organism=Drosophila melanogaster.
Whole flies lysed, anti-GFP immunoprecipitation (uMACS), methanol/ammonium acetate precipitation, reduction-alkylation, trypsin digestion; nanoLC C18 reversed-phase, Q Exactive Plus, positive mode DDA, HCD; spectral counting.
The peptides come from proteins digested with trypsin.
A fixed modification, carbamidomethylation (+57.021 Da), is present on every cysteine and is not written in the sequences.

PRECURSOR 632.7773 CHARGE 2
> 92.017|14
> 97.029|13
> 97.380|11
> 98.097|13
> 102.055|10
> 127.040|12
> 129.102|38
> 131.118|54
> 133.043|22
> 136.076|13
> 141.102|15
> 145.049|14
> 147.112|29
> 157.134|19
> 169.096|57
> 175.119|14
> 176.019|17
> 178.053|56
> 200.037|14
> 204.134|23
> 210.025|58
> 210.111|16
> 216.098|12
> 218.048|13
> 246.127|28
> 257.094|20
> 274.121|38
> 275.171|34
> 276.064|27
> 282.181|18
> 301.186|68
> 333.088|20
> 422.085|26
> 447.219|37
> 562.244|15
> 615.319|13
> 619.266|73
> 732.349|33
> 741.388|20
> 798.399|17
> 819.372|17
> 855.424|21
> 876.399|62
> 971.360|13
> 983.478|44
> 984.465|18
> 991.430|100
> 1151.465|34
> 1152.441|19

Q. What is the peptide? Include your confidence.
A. ICDGSLGDGDAGK
Confidence in the match: 99%
Next best: none in contention

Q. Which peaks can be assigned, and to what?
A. 991.43 (y11) | 619.27 (y7) | 876.40 (y10) | 274.12 (b2) | 129.10 (y1-H2O) | 447.22 (y5) | 275.17 (y3) | 1151.47 (y12) | 732.35 (y8) | 147.11 (y1) | 246.13 (a2) | 204.13 (y2) | 133.04 (imm(C(cam))) | 333.09 (internal CDG) | 562.24 (y6)

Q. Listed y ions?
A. y1, y2, y3, y5, y6, y7, y8, y10, y11 and y12.

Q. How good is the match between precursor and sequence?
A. Referenced to the computed m/z of 632.7773, the error is -0.1 ppm.